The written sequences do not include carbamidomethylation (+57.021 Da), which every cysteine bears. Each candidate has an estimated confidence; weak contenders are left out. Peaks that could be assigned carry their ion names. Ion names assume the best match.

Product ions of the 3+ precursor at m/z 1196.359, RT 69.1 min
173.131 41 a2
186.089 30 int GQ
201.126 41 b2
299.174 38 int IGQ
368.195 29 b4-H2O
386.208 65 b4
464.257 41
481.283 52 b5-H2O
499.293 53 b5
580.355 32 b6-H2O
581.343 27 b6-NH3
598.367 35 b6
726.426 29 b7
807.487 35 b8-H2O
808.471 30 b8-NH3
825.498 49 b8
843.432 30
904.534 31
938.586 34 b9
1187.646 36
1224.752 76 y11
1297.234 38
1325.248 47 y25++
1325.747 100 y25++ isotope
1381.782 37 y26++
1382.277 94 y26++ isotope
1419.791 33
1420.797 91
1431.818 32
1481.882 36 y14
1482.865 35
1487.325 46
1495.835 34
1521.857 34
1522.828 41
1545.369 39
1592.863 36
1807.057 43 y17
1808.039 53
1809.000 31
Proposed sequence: SIGQIVQVIGPVVDVEFPLDGSLPDINNALIVKK [90%]
Modified residues: none | Formula: C164H272N40O49 | Calculated mass: 3586.0022 Da | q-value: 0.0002 | Protein match: ATP synthase subunit beta (atpD, A0AAW9JY46) | Protein positions: 2-35 | Species: Carnobacterium maltaromaticum | Precursor neutral mass: 3586.055 Da | Order taken from the database: S1-I2, G3-Q4, G10-F17, P18-D20, G21-L23, P24-K34

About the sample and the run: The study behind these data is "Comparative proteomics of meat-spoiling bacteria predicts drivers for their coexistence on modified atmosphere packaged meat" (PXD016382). Sample details: material: bacterial cells; medium: meat simulation medium; time: exponential growth phase. Protease for the digest: trypsin. Note that the data were acquired on Q Exactive HF-X with HCD fragmentation.